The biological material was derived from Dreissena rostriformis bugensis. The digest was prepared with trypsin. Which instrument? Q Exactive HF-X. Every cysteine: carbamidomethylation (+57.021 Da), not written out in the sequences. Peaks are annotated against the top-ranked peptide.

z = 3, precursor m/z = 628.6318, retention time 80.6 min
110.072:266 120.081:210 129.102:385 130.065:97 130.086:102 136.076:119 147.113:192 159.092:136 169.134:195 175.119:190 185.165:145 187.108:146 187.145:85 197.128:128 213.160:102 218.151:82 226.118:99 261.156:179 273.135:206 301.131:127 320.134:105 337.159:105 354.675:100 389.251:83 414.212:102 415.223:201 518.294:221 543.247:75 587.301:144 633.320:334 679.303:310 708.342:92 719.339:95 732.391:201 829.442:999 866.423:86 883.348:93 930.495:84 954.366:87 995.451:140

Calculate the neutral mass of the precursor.
1882.874 Da, i.e. (m/z − 1.00728) × 3.

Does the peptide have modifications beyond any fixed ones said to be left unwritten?
No, none.

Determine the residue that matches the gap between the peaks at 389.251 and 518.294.
The interval measures 129.043 and matches glutamate (E), residue mass 129.043.

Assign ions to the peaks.
829.442 [y(7)] | 633.320 [y(5)] | 110.072 [imm(H)] | 518.294 [y(4)] | 732.391 [y(6)] | 415.223 [y(7)++] | 169.134 [int PV-CO] | 175.119 [y(1)] | 159.092 [imm(W)] | 197.128 [int PV] | 337.159 [b(3)] | 320.134 [b(3)-NH3] | 883.348 [b(7)] | 930.495 [y(8)] | 389.251 [y(3)]

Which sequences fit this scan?
QAHMWDNATPVDETLR
Assignment confidence: 0.99

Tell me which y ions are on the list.
y1, y3, y4, y5, y6, y7 and y8.

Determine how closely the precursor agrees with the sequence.
Taking 628.6283 as the calculated m/z, the error equals +5.5 ppm.